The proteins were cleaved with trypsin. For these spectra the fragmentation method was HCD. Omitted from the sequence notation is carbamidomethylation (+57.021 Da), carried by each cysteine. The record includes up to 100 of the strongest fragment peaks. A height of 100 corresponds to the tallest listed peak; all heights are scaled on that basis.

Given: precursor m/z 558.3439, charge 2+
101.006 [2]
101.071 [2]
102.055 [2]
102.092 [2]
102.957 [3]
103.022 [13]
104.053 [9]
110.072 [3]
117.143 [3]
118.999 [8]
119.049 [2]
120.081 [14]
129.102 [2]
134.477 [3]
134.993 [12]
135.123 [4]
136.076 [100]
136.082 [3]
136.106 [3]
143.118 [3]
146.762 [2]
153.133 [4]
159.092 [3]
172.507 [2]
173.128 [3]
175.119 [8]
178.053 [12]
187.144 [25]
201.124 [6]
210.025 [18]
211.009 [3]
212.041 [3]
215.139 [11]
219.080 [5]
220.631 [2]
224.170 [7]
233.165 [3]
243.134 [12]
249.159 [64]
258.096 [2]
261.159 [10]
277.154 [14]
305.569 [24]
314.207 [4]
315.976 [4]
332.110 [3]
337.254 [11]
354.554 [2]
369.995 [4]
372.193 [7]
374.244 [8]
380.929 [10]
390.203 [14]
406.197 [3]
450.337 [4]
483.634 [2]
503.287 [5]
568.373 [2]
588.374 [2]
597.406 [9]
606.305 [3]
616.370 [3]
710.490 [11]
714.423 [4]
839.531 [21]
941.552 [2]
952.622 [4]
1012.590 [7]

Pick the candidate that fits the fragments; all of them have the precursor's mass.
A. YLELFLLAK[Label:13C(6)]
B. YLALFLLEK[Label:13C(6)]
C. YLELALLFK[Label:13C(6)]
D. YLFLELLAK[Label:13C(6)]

Option A. The number of matched b and y ions is 10 for A, 4 for B, 7 for C and 7 for D.

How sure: 99%
Fragment ions:
136.076,Imm-Y
249.159,a2
839.531,y7
277.154,b2
120.081,Imm-F
390.203,int. ELF
243.134,int. LE
215.139,int. LE-28
337.254,y3
710.490,y6
261.159,int. LF
597.406,y5
374.244,int. LFL
372.193,int. ELF-18
224.170,y2
503.287,int. LELF
135.123,y1-18
952.622,y8
153.133,y1
450.337,y4
406.197,b3
233.165,int. LF-28
136.106,y1-17
102.055,Imm-E